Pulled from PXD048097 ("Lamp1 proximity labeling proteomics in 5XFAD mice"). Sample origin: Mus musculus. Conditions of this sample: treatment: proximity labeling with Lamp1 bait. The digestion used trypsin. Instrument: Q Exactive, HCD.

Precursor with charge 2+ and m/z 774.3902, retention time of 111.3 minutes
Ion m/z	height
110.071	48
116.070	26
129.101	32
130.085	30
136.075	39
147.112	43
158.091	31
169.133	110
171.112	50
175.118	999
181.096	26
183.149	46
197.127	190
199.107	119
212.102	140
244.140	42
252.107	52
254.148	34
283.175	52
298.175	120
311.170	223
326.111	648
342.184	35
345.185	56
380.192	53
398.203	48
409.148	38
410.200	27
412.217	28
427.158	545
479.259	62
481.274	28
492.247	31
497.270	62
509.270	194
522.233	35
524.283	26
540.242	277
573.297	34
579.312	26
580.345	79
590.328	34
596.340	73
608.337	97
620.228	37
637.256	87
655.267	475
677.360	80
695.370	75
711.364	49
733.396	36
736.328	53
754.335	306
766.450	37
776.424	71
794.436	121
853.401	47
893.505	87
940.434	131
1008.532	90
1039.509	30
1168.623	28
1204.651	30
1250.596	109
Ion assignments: 175.118 (y(1) +R), 326.111 (y(2) +C[Trioxidation]), 427.158 (y(3) +T), 540.242 (y(4) +L), 655.267 (y(5) +D), 754.335 (y(6) +V), 853.401 (y(7) +V), 940.434 (y(8) +S), 1039.509 (y(9) +V), 1250.596 (y(11) +PN), 197.127 (b(2) +VP), 298.175 (b(3) +T), 509.270 (b(5) +PN), 608.337 (b(6) +V), 695.370 (b(7) +S), 794.436 (b(8) +V), 893.505 (b(9) +V), 1008.532 (b(10) +D), 158.091 (y(1)-NH3), 409.148 (y(3)-H2O), 522.233 (y(4)-H2O), 637.256 (y(5)-H2O), 736.328 (y(6)-H2O), 492.247 (b(5)-NH3), 590.328 (b(6)-H2O), 677.360 (b(7)-H2O), 776.424 (b(8)-H2O), 1204.651 (b(12)-H2O), 169.133 (a(2)), 481.274 (a(5)), 580.345 (a(6)), 171.112 (PT-CO internal), 181.096 (PT-H2O internal), 199.107 (PT internal), 212.102 (PN internal), 311.170 (PNV internal), 398.203 (PNVS internal), 410.200 (PTPN internal), 412.217 (TPNV internal), 497.270 (PNVSV internal), 596.340 (PNVSVV internal)
Candidate: VPTPNVSVVDLTC[Trioxidation]R, high, 85% or anything else, very low, 15%
Formula: C64H110N18O24S
Theoretical neutral mass: 1546.7661 Da
Explained intensity: 87%
Bond coverage: 11 of 13
Precursor neutral mass: 1546.766 Da